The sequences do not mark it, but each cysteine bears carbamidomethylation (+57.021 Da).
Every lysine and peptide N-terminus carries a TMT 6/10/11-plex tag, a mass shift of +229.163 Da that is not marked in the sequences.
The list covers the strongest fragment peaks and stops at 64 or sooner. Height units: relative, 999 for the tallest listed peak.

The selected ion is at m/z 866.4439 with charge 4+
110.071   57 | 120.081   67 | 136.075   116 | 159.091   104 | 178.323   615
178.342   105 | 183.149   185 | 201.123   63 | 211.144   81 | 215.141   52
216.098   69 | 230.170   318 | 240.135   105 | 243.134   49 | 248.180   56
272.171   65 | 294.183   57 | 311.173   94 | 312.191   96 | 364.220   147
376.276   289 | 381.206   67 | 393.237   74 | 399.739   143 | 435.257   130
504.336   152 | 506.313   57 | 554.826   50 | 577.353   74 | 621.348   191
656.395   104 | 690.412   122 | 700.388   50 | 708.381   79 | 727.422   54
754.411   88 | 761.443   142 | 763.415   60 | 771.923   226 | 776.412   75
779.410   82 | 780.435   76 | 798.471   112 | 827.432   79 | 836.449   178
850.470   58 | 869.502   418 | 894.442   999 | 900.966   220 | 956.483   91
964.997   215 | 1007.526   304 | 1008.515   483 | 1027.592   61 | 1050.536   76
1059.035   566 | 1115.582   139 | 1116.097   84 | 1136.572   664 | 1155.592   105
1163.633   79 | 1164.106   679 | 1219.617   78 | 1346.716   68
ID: YIDSADLEPITSQEEPVRYHEAWQK, 0.99
Mods: only the fixed ones; Formula: C150[13C]8H238N36[15N]2O49; Theoretical neutral mass: 3461.7509 Da; Precursor mass error: -1.3 ppm; Matched intensity: 72%; Taxon: Homo sapiens
Ion assignments:
110.071   57 "immonium H" | 120.081   67 "none" | 136.075   116 "immonium Y" | 159.091   104 "immonium W" | 178.323   615 "none"
178.342   105 "none" | 183.149   185 "internal PI-CO" | 201.123   63 "none" | 211.144   81 "internal PI" | 215.141   52 "internal IT"
216.098   69 "internal SQ" | 230.170   318 "intact tag" | 240.135   105 "none" | 243.134   49 "internal LE" | 248.180   56 "none"
272.171   65 "none" | 294.183   57 "internal PIT-H2O" | 311.173   94 "none" | 312.191   96 "internal PIT" | 364.220   147 "none"
376.276   289 "y1" | 381.206   67 "none" | 393.237   74 "b1" | 399.739   143 "none" | 435.257   130 "none"
504.336   152 "y2" | 506.313   57 "b2" | 554.826   50 "none" | 577.353   74 "none" | 621.348   191 "b3"
656.395   104 "none" | 690.412   122 "y3" | 700.388   50 "none" | 708.381   79 "b4" | 727.422   54 "none"
754.411   88 "none" | 761.443   142 "y4" | 763.415   60 "y10-NH3^2" | 771.923   226 "y10^2" | 776.412   75 "y17^3"
779.410   82 "b5" | 780.435   76 "none" | 798.471   112 "none" | 827.432   79 "y11-H2O^2" | 836.449   178 "y11^2"
850.470   58 "none" | 869.502   418 "none" | 894.442   999 "b6" | 900.966   220 "y12^2" | 956.483   91 "y13-NH3^2"
964.997   215 "y13^2" | 1007.526   304 "b7" | 1008.515   483 "y14^2" | 1027.592   61 "none" | 1050.536   76 "y15-NH3^2"
1059.035   566 "y15^2" | 1115.582   139 "y16^2" | 1116.097   84 "none" | 1136.572   664 "b8" | 1155.592   105 "y17-NH3^2"
1163.633   79 "none" | 1164.106   679 "y17^2" | 1219.617   78 "y18-H2O^2" | 1346.716   68 "b10"

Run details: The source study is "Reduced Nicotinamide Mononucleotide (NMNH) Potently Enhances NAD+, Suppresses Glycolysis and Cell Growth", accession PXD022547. Source organism: Homo sapiens. Experimental condition: material: cultured cells. Proteolysis was carried out with trypsin. The peptide ions were fragmented by HCD; the mass spectrometer was Orbitrap Fusion Lumos.